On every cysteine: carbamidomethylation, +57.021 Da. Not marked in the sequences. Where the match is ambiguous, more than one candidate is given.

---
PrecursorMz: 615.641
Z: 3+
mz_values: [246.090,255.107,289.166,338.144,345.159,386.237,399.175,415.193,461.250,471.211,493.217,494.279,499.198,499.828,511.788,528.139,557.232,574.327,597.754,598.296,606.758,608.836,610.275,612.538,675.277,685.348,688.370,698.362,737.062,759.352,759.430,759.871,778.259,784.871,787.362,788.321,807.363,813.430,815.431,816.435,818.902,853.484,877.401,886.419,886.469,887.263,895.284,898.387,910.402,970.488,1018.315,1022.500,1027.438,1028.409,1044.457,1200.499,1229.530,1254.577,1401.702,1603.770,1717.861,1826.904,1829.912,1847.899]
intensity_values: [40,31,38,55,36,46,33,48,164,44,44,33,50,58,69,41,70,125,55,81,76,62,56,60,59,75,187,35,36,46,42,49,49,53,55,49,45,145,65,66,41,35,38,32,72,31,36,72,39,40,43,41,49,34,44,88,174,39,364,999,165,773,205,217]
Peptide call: QISDGEREELNLTANR
Probability: 90%
Mods: none
Explained intensity: 35%
Backbone bonds with an ion: 7 of 15
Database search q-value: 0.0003
Protein: BAG family molecular chaperone regulator 2 (Bag2, Q91YN9)
Location: 71-86
Taxon: Mus musculus
Residues whose order the peaks leave open: Q1-I2, S3-D4, G5-E9, T13-A14, N15-R16
Ions assigned: y2 at 289.17 | int. ERE at 415.19 | y4 at 461.25 | y5 at 574.33 | y6 at 688.37 | b8-NH3 at 898.39 | b9-NH3 at 1027.44 | b9 at 1044.46 | b11-NH3 at 1254.58 | y12 at 1401.70 | y14 at 1603.77

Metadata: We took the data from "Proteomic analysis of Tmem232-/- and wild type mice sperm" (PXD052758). Organism of origin: Mus musculus. The sample: material: sperm from caudal epididymis; time: 8 weeks old; multiplexed genotypes: Tmem232 knockout and wild type. Enzymatic digestion was performed using trypsin. Spectra were acquired on timsTOF Pro. Note that fragments of known charge are reported as if singly charged.